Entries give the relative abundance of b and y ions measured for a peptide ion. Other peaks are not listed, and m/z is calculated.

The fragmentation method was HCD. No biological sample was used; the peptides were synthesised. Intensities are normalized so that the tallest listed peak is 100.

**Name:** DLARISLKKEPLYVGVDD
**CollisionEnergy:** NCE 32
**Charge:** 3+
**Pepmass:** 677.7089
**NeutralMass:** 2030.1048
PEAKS
134.045 [27.0] "y1",
229.118 [17.0] "b2",
249.072 [100.0] "y2",
300.155 [2.0] "b3",
348.140 [5.0] "y3",
405.162 [4.0] "y4",
456.257 [6.0] "b4",
504.230 [6.0] "y5",
513.327 [4.0] "b9²⁺",
569.341 [5.0] "b5",
577.848 [15.0] "b10²⁺",
626.375 [3.0] "b11²⁺",
656.373 [9.0] "b6",
667.293 [2.0] "y6",
682.917 [21.0] "b12²⁺",
764.448 [41.0] "b13²⁺",
769.457 [10.0] "b7",
780.377 [2.0] "y7",
813.983 [29.0] "b14²⁺",
842.493 [63.0] "b15²⁺",
892.027 [22.0] "b16²⁺",
897.552 [9.0] "b8",
1025.647 [3.0] "b9",
1154.689 [4.0] "b10"
//

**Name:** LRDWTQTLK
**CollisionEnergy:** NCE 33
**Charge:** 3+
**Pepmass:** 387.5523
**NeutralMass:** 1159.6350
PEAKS
147.113 [100.0] "y1",
260.197 [40.0] "y2",
270.192 [20.0] "b2",
286.153 [7.5] "b4²⁺",
361.245 [45.0] "y3",
385.219 [95.0] "b3",
489.303 [25.0] "y4",
524.283 [2.5] "y8²⁺",
571.299 [37.5] "b4",
590.351 [15.0] "y5",
672.346 [12.5] "b5",
800.405 [2.5] "b6"
//

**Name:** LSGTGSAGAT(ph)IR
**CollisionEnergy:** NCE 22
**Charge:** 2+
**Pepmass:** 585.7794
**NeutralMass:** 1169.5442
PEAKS
175.119 [29.0] "y1",
201.123 [38.0] "b2",
258.145 [9.0] "b3",
288.203 [31.0] "y2",
359.193 [38.0] "b4",
416.214 [12.0] "b5",
457.211 [8.0] "y9²⁺",
469.217 [19.0] "y3",
485.721 [61.0] "y10²⁺",
503.246 [11.0] "b6",
529.237 [51.0] "y11²⁺",
540.254 [7.0] "y4",
574.283 [14.0] "b7",
597.276 [83.0] "y5",
668.313 [54.0] "y6",
755.345 [38.0] "y7",
812.366 [100.0] "y8",
913.414 [27.0] "y9",
970.435 [61.0] "y10",
1057.467 [23.0] "y11"
//

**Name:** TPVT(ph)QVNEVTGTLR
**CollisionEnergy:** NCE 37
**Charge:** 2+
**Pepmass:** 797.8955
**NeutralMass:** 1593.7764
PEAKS
175.119 [52.0] "y1",
199.108 [52.0] "b2",
288.203 [9.0] "y2",
298.176 [22.0] "b3",
446.272 [14.0] "y4",
547.320 [30.0] "y5",
646.388 [35.0] "y6",
775.431 [23.0] "y7",
889.474 [100.0] "y8",
988.542 [76.0] "y9",
1116.601 [42.0] "y10"
//

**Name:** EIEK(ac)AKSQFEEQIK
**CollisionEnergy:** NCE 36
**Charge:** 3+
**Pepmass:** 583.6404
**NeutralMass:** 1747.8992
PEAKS
147.113 [66.0] "y1",
243.134 [18.0] "b2",
260.197 [43.0] "y2",
388.255 [16.0] "y3",
517.298 [47.0] "y4",
568.801 [37.0] "y9²⁺",
604.320 [30.0] "y10²⁺",
646.341 [63.0] "y5",
689.372 [41.0] "y11²⁺",
753.894 [39.0] "y12²⁺",
793.409 [69.0] "y6",
810.436 [9.0] "y13²⁺",
921.468 [9.0] "y7",
1008.500 [100.0] "y8",
1136.595 [25.0] "y9",
1207.632 [23.0] "y10"
//

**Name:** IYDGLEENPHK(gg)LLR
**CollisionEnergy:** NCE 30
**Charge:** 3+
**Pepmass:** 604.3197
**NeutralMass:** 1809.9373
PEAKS
175.119 [12.0] "y1",
277.155 [14.0] "b2",
288.203 [6.0] "y2",
390.746 [7.0] "y5²⁺",
392.182 [4.0] "b3",
401.287 [12.0] "y3",
439.272 [12.0] "y6²⁺",
449.203 [3.0] "b4",
496.293 [7.0] "y7²⁺",
560.815 [10.0] "y8²⁺",
625.336 [22.0] "y9²⁺",
643.425 [11.0] "y4",
681.878 [11.0] "y10²⁺",
710.389 [45.0] "y11²⁺",
767.902 [100.0] "y12²⁺",
780.484 [6.0] "y5",
849.434 [53.0] "y13²⁺",
877.537 [50.0] "y6",
991.580 [18.0] "y7",
1120.622 [13.0] "y8",
1249.665 [8.0] "y9"
//